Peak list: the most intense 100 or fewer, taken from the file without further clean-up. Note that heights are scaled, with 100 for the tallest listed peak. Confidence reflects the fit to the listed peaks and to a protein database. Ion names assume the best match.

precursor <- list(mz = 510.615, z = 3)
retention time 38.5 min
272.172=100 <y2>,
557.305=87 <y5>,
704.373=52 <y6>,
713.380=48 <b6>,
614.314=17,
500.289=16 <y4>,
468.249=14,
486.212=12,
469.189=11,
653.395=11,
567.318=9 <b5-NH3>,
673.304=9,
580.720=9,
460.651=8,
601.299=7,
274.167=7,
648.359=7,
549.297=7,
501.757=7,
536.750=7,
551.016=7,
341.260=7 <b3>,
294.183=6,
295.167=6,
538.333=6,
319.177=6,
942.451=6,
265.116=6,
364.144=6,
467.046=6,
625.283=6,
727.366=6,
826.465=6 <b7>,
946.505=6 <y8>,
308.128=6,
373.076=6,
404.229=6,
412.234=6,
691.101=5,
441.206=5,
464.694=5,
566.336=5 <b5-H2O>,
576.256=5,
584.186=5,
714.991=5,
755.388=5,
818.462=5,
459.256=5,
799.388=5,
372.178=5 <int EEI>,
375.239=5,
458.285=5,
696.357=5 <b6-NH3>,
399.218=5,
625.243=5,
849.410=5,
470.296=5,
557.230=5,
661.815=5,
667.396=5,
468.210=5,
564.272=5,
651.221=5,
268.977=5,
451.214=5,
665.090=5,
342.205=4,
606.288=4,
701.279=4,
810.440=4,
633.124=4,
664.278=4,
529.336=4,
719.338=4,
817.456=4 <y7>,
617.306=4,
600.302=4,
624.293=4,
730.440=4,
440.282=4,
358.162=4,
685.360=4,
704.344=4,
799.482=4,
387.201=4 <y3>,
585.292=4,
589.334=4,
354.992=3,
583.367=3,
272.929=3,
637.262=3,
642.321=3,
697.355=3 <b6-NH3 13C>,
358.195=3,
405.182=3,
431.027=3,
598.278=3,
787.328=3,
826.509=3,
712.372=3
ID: VKLNEEIFGLDPR
Certainty: very high
Elemental formula: C69H112N18O21
Calculated monoisotopic mass: 1528.8249 Da
Explained intensity: 44%
Source protein: Large ribosomal subunit protein uL4 (rplD, Q57CQ9)
Taxon: Brucella abortus
Precursor neutral mass: 1528.823 Da
Order not fixed by the main ion series: V1-L3, N4-E5, P12-R13

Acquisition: Derived from Brucella abortus. Experimental condition: material: cell lysate; extract: Strep-tag affinity pull-down of MpcA (MagStrep XT beads). The digestion used trypsin. Spectra were acquired on timsTOF Pro.